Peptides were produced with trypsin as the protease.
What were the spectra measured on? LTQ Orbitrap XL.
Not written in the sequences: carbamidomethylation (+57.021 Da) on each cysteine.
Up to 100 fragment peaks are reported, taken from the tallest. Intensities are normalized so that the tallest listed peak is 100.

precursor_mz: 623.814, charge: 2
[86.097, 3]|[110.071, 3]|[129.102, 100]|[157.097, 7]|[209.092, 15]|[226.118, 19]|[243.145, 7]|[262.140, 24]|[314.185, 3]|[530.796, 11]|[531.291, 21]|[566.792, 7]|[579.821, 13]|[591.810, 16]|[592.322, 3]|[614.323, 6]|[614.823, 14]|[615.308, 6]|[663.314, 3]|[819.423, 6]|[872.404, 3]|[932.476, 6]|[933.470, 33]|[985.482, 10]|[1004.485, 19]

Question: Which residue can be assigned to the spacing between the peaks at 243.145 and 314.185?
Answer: Measured gap 71.040 versus residue mass 71.037: a match to alanine (A).

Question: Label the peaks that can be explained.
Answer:
  262.140 y2 +KD
  663.314 y5 +CQI
  1004.485 y9
  566.792 y10(2+) +K
  243.145 b2 +NK
  314.185 b3 +A
  872.404 b8
  985.482 b9 +I
  226.118 b2-NH3
  615.308 precursor-NH3(2+)
  86.097 immonium L/I

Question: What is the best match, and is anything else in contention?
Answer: NKANGVCQIKD, probability 0.99

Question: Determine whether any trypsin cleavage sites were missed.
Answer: Missed sites: 2, after K2 and K10.

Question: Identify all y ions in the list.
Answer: y2, y5, y9 and y10.